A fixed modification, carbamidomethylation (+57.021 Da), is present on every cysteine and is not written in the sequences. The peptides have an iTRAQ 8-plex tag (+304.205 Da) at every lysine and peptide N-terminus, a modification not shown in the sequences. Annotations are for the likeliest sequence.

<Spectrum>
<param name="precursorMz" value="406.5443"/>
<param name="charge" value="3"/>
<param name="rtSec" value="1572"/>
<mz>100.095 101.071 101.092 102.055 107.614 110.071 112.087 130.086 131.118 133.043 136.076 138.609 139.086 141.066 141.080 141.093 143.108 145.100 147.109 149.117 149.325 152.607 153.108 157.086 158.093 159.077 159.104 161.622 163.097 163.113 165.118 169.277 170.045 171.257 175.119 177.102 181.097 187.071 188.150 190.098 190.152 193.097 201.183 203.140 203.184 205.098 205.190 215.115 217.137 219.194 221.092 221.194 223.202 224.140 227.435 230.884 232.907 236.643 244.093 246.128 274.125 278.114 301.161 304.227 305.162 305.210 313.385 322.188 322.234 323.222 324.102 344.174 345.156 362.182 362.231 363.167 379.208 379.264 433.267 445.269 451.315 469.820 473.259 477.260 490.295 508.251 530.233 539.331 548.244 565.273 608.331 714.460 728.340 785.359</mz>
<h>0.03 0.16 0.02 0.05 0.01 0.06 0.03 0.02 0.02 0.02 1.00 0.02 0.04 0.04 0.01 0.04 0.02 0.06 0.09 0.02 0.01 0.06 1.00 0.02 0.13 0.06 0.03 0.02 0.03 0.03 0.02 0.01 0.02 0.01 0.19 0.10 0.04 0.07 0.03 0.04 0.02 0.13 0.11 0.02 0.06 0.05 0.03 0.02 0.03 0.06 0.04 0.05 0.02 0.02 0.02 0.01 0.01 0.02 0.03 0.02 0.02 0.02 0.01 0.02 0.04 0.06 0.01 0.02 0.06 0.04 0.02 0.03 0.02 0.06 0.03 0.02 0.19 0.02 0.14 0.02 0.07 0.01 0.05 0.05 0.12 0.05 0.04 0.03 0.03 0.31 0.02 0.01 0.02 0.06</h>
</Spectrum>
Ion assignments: 101.07 Imm-Q, 102.06 Imm-E, 112.09 Imm-R-17, 136.08 Imm-Y, 158.09 y1-17, 175.12 y1, 244.09 GEG internal, 278.11 GYG internal, 305.16 y2-17, 322.19 y2, 362.18 y3-17, 379.21 y3, 433.27 b1, 473.26 b2-17, 490.30 b2, 508.25 y4, 548.24 y5-17, 565.27 y5, 728.34 y6, 785.36 y7
Proposed peptide: QGYGEGFR (prob. 0.99)
Modified residues: only the fixed ones; Calculated mass: 1216.6143 Da; Error: -2.7 ppm; Matched intensity: 44%; Cleavages seen: 7 of 7; Measured neutral mass: 1216.611 Da

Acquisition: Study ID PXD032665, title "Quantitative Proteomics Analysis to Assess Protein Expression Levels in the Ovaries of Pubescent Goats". The analysed material came from Capra hircus. Sample details: strain: Anhui white goat; material: ovary; itraq mix: prepubertal and pubertal ovaries. The digestion used trypsin. Instrument: Q Exactive HF.